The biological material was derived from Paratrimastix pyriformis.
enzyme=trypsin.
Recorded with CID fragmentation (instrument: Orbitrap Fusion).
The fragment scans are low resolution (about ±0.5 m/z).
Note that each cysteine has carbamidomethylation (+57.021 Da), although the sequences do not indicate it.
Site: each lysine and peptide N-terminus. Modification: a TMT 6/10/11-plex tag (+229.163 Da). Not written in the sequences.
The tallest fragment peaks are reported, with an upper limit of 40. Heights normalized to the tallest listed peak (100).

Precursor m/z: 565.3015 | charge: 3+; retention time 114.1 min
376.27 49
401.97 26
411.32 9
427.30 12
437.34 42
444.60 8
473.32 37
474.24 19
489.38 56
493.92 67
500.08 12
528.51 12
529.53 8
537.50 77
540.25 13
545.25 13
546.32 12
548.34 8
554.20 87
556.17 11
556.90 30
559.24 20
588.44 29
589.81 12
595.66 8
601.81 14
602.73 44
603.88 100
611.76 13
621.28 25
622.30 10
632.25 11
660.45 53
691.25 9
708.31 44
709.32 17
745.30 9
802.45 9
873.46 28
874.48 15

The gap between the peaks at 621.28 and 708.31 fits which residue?
Between the peaks lies a gap of 87.03, matching serine (S), for which the residue mass is 87.03.

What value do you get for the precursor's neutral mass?
1692.883 Da, the result of (m/z minus 1.00728) times 3.

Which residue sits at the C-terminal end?
Residue: arginine (R).

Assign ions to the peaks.
ion	m/z
y5	621.28
y6 +S	708.31
y7 2+ +L	411.32
y11 2+	588.44
b3 +ECI	632.25
b4 +L	745.30
b5 +G	802.45
b6 +A	873.46
b6 2+	437.34
b7 2+ +L	493.92
b8 2+ +S	537.50
b8-H2O 2+	528.51
y5 isotope	622.30
y6 isotope	709.32
b6 isotope	874.48

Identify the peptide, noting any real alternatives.
ECILGALSFNGQR
Match confidence: 99%

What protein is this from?
Succinate-semialdehyde dehydrogenase, mitochondrial (PAPYR_4398, A0ABQ8UMG2), residues 323 to 335.